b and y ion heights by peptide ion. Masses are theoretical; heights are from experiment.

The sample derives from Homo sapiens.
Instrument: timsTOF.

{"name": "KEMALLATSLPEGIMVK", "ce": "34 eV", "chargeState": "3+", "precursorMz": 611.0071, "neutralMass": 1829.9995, "ions": {"258.145": [19, "b2"],"387.215": [24, "y7++"],"460.222": [31, "b4"],"547.327": [13, "y5"],"573.307": [17, "b5"],"573.315": [33, "y11++"],"671.358": [8, "b13++"],"676.370": [16, "y6"],"686.391": [40, "b6"],"686.399": [13, "y13++"],"757.428": [27, "b7"],"773.423": [100, "y7"],"858.475": [17, "b8"],"886.507": [22, "y8"],"945.507": [14, "b9"],"973.539": [19, "y9"],"1074.586": [18, "y10"],"1145.623": [12, "y11"]}}

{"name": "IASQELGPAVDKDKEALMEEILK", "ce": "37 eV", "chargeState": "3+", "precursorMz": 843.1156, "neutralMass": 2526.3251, "ions": {"529.262": [47, "b5"],"602.336": [45, "y10++"],"631.366": [58, "y5"],"699.367": [48, "b7"],"762.407": [39, "y6"],"781.411": [45, "y13++"],"875.491": [35, "y7"],"883.470": [58, "b17++"],"914.990": [61, "y16++"],"943.501": [54, "y17++"],"1000.043": [100, "y18++"],"1064.564": [58, "y19++"],"1075.570": [27, "y9"],"1172.109": [77, "y21++"],"1207.628": [20, "y22++"],"1318.692": [60, "y11"]}}

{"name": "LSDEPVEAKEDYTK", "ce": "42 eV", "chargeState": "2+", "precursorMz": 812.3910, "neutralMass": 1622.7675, "ions": {"316.150": [31, "b3"],"411.224": [24, "y3"],"445.193": [100, "b4"],"526.251": [27, "y4"],"542.246": [17, "b5"],"655.293": [26, "y5"],"770.357": [29, "b7"],"783.388": [5, "y6"],"854.425": [33, "y7"],"969.489": [34, "b9"],"983.468": [27, "y8"],"1082.536": [28, "y9"],"1098.531": [32, "b10"],"1179.589": [52, "y10"],"1423.659": [21, "y12"]}}

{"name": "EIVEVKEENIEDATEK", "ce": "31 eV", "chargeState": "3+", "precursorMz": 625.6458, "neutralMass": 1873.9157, "ions": {"276.155": [50, "y2"],"346.659": [29, "y6++"],"448.240": [30, "y4"],"563.267": [53, "y5"],"570.313": [25, "b5"],"653.312": [31, "y11++"],"692.310": [63, "y6"],"702.846": [74, "y12++"],"767.368": [43, "y13++"],"800.391": [17, "b14++"],"805.394": [16, "y7"],"816.902": [100, "y14++"],"873.444": [44, "y15++"],"919.437": [5, "y8"],"956.494": [38, "b8"],"1048.479": [16, "y9"],"1070.536": [14, "b9"]}}

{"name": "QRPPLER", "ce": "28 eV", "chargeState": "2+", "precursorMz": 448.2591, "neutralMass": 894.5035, "ions": {"285.167": [31, "b2"],"304.162": [19, "y2"],"382.220": [17, "b3"],"417.246": [5, "y3"],"479.272": [25, "b4"],"514.298": [20, "y4"],"592.357": [13, "b5"],"611.351": [100, "y5"],"721.399": [21, "b6"],"767.452": [15, "y6"]}}